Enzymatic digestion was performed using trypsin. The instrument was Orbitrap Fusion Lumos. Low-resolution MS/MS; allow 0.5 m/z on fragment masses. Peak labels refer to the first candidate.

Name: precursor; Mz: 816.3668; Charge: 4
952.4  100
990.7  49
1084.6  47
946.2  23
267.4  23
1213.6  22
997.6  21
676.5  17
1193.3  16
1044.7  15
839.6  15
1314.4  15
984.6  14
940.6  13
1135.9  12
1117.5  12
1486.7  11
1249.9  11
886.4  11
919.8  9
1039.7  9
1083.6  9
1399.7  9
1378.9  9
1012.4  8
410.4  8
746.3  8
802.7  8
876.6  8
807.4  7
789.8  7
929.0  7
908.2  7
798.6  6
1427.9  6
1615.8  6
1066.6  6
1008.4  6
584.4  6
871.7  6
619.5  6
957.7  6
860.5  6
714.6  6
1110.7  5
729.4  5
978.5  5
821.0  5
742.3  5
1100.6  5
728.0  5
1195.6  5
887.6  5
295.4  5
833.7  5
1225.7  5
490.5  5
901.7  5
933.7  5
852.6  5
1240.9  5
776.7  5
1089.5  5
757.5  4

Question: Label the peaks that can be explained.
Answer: y(5) 619.5, y(6) 676.5, y(7) 839.6, y(8) 940.6, y(9) 997.6, y(10) 1084.6, y(11) 1213.6, y(12) 1399.7, y(13) 1486.7, y(14) 1615.8, y(16)++ 908.2, y(20)++ 1135.9, y(21)++ 1193.3, y(22)++ 1249.9, y(23)++ 1314.4, y(24)++ 1378.9, y(27)+++ 1044.7, b(3) 410.4, y(10)-H2O 1066.6, y(11)-H2O 1195.6, y(22)-H2O++ 1240.9, b(7)-H2O 860.5

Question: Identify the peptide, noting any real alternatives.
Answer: MYDPEELDAIRDAKESWESGTYGETVDR (0.99)